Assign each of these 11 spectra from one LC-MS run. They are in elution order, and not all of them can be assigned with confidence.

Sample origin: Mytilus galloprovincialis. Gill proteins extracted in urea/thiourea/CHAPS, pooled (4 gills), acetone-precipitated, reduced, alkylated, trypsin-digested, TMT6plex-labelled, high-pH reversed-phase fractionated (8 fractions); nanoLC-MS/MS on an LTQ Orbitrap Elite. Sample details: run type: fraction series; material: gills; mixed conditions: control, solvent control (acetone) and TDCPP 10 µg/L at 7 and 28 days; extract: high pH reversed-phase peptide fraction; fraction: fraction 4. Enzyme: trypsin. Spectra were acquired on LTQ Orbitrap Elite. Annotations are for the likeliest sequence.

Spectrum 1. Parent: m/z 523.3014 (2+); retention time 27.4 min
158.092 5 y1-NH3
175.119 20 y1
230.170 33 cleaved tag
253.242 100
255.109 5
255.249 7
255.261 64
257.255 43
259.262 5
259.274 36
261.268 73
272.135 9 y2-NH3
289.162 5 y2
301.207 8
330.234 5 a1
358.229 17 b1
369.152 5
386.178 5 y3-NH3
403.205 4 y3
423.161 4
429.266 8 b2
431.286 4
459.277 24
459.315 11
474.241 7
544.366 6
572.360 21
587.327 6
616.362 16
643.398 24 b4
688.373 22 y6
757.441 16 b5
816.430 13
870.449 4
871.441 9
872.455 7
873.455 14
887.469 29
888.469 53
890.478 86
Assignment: (+229.16)-QATLNNR
Probability: 70%
Lower-ranked matches: other (prob. 30%)

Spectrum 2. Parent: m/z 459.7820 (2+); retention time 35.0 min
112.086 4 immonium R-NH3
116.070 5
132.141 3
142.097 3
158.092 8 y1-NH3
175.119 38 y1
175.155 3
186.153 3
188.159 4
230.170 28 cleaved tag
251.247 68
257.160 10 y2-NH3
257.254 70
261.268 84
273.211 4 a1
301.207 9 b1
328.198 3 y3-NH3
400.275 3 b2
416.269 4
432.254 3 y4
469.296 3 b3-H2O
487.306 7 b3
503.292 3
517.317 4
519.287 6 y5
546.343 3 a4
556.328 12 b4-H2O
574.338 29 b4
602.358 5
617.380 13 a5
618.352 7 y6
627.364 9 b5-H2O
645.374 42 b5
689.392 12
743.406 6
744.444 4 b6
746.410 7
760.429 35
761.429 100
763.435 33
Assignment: (+229.16)-AVSSAVR
Probability: 90%
Error: -0.3 ppm | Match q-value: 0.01

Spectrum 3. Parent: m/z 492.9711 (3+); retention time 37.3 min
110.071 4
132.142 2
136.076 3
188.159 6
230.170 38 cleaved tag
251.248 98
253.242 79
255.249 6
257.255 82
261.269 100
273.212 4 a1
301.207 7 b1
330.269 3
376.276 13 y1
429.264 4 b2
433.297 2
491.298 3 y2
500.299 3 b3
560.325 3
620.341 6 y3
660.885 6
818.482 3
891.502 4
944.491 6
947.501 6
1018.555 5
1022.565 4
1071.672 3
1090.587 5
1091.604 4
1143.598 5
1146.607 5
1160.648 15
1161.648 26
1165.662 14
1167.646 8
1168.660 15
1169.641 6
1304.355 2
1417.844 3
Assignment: (+229.16)-AQAK(+229.16)EDK(+229.16)
Probability: 85%
Lower-ranked matches: other (prob. 15%)
Error: -0.1 ppm | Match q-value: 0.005

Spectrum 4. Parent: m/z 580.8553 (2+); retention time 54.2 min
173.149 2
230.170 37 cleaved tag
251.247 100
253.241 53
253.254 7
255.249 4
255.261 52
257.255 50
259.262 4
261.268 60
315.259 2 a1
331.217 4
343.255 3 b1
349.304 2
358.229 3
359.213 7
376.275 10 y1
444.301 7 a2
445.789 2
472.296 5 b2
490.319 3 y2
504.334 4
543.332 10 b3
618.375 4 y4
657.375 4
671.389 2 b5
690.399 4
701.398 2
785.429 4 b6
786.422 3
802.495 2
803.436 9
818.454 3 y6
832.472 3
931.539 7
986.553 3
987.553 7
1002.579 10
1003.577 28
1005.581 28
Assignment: (+229.16)-IEAAGNK(+229.16)
Probability: 50%
Lower-ranked matches: other (prob. 50%)

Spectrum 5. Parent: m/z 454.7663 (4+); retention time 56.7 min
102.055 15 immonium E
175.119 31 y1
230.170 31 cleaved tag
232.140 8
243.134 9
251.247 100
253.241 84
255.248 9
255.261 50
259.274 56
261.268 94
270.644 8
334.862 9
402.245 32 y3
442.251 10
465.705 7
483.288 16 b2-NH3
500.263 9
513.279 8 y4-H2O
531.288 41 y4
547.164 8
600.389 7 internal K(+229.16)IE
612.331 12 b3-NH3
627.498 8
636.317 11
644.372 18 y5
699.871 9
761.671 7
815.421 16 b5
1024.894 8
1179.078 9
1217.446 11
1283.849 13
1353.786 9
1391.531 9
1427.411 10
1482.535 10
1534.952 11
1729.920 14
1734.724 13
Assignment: (+229.16)-RNEADK(+229.16)IELNR
Probability: 95%
Error: -0.4 ppm | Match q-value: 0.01

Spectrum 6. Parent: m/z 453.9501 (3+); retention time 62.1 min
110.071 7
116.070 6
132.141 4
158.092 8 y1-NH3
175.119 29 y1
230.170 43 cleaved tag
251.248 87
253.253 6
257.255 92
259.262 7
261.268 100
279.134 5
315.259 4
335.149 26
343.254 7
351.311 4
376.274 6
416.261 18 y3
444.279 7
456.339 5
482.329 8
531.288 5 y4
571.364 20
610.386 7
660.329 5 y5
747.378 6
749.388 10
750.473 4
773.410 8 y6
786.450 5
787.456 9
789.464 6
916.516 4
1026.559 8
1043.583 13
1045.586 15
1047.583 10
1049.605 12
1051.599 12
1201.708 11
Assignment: (+229.16)-K(+229.16)LEDQIR
Probability: 90%
Error: -0.2 ppm | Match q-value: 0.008

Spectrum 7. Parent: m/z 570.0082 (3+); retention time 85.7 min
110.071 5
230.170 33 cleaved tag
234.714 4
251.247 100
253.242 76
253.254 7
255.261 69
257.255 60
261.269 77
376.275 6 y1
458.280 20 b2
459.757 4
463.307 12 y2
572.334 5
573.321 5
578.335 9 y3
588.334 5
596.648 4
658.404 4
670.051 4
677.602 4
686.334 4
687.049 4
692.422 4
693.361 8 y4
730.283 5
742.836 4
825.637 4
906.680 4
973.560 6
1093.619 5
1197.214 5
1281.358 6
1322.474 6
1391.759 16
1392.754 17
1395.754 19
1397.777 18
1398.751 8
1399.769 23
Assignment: (+229.16)-LDVTK(+229.16)DDSK(+229.16)
Probability: 90%
Error: +0.3 ppm | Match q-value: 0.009

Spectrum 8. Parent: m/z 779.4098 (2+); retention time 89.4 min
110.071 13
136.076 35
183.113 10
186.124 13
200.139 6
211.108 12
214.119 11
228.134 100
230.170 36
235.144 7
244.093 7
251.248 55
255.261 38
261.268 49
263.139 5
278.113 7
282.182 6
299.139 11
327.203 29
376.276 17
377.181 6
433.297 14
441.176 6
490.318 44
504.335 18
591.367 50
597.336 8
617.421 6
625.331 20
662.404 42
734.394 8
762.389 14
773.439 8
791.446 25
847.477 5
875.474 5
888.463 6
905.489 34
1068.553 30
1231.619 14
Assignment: no peptide assigned

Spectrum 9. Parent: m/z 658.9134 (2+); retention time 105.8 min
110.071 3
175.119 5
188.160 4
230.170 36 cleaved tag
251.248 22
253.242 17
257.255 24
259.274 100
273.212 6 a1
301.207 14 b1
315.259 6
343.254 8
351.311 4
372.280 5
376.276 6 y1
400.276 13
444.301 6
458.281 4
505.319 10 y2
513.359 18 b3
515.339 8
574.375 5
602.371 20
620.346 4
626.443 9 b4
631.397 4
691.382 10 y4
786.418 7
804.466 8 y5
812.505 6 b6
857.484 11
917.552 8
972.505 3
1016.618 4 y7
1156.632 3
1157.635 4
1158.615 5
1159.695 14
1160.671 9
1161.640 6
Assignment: (+229.16)-ALVLDAEK(+229.16)
Probability: 35%
Lower-ranked matches: (+229.16)-AVLLDAEK(+229.16) (prob. 25%); other (prob. 40%)

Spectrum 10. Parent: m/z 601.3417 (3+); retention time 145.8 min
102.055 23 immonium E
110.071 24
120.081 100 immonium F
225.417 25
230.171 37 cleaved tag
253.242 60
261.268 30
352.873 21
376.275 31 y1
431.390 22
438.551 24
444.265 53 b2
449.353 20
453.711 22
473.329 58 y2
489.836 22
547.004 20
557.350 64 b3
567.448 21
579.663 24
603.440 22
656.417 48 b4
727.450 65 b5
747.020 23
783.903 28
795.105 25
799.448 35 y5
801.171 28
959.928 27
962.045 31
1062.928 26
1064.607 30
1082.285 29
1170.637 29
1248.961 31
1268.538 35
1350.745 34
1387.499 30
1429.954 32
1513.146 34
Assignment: (+229.16)-DVLVAEFPDNPK(+229.16)
Probability: 95%
Error: +0.3 ppm | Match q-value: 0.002

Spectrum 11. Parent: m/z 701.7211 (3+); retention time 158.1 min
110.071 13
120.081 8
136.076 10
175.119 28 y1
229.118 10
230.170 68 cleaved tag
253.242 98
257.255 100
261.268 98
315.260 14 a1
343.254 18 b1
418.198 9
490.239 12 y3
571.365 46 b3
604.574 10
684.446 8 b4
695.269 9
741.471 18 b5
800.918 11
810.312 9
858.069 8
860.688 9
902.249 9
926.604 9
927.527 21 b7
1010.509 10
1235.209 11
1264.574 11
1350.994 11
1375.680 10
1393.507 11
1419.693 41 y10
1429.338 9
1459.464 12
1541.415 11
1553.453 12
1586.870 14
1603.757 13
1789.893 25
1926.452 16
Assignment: (+229.16)-LLDLGADEAEK(+229.16)WER
Probability: 95%
Error: +0.1 ppm | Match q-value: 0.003